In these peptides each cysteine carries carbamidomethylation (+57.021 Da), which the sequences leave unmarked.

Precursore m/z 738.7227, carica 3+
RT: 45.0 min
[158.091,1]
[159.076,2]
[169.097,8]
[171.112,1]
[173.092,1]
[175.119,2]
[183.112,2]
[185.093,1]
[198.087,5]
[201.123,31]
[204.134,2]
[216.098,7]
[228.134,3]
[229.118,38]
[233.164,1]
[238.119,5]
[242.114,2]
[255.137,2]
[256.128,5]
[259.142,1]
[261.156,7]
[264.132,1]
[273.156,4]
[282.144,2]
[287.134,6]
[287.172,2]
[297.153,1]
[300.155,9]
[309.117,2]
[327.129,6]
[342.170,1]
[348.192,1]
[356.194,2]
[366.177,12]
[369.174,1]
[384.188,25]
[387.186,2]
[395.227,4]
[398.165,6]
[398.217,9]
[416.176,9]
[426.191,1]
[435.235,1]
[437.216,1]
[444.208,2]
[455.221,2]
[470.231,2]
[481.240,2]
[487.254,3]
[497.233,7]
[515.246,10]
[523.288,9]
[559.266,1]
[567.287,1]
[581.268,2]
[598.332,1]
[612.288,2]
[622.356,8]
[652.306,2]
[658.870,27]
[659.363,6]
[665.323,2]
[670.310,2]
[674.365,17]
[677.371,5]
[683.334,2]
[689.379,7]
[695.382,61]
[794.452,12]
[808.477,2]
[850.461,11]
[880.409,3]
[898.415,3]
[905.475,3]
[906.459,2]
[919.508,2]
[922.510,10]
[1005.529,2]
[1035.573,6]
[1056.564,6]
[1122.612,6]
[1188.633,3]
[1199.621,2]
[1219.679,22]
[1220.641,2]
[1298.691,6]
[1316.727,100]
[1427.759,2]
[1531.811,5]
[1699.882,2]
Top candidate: VEASGAPASQPPSLQVPSLHGGK
Posterior probability: 99%
PTMs: none; Monoisotopic mass: 2213.1440 Da; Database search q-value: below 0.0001; From protein: Uncharacterized protein (SMACR_03282, A0A8S9A4S7); Stretches of unproven order: V1-E2, P7-A8, S9-Q10, S13-L14, S18-L19, G22-K23
Marked peaks:
159.076	int AS
169.097	int AP
185.093	int PS
198.087	int SQ-18
201.123	a2
204.134	y2
216.098	int SQ
228.134	int QV
229.118	b2
238.119	int PAS-18
256.128	int PAS
261.156	y3
282.144	b3-18
287.134	int ASQ
297.153	int GAPA
300.155	b3
348.192	y7^2
369.174	b4-18
384.188	int PASQ
387.186	b4
395.227	int PPSL
398.217	y4
435.235	int PSLH
444.208	b5
481.240	int PASQP
487.254	a6
497.233	b6-18
515.246	b6
523.288	int PPSLQ
598.332	y6
622.356	int PPSLQV
658.870	y13^2
665.323	b8-18
677.371	y7-18
683.334	b8
695.382	y7
794.452	y8
850.461	y17^2
880.409	b10-18
898.415	b10
905.475	y9-17
922.510	y9
1122.612	y11
1219.679	y12
1316.727	y13
1427.759	y14-17
1531.811	y15

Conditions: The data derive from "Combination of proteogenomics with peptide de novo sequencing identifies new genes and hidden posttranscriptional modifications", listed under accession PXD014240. Source species: Sordaria macrospora. Sample conditions: strain: R19027 (wild type); genotype: wild type; genome: PRJNA391581; material: mycelium; time: 7 days; medium: BMM liquid medium; method: trypsin digestion, pH 8. Proteolysis was carried out with trypsin.